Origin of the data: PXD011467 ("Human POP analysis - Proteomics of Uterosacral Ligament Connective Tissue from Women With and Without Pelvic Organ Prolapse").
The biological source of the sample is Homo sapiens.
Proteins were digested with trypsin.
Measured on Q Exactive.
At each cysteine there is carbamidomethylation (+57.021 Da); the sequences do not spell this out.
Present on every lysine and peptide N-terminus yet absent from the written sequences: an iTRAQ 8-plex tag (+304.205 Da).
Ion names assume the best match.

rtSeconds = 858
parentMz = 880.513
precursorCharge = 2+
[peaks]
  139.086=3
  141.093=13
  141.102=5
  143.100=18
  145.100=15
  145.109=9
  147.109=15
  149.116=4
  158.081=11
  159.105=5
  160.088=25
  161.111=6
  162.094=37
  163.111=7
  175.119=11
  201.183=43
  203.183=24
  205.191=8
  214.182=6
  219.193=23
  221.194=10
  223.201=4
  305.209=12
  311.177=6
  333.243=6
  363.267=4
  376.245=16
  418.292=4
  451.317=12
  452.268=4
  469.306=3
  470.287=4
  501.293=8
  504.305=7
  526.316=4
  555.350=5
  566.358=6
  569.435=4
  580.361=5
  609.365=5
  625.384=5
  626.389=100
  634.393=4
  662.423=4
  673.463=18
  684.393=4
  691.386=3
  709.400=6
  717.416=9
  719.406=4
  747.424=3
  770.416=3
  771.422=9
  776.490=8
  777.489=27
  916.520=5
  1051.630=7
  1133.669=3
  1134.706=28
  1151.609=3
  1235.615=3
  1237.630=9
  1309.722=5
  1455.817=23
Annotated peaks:
451.32 y1
580.36 y2
709.40 y3
376.25 b1
504.31 b2
1051.63 b4
526.32 b4^2
1309.72 b6
691.39 y3-H2O
684.39 y6-NH3^2
305.21 tag ion
Candidates:
1) AQKDEEK - probable
Mods: only the fixed ones
Theoretical neutral mass: 1759.0244 Da
Cleavages seen: 5 of 6
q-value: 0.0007
Protein match: Tropomyosin alpha-1 chain (TPM1, P09493)
Residues: 134-140
Protein's organism: Homo sapiens
Neutral mass: 1759.011 Da
Residues the ladder does not order: K3-D4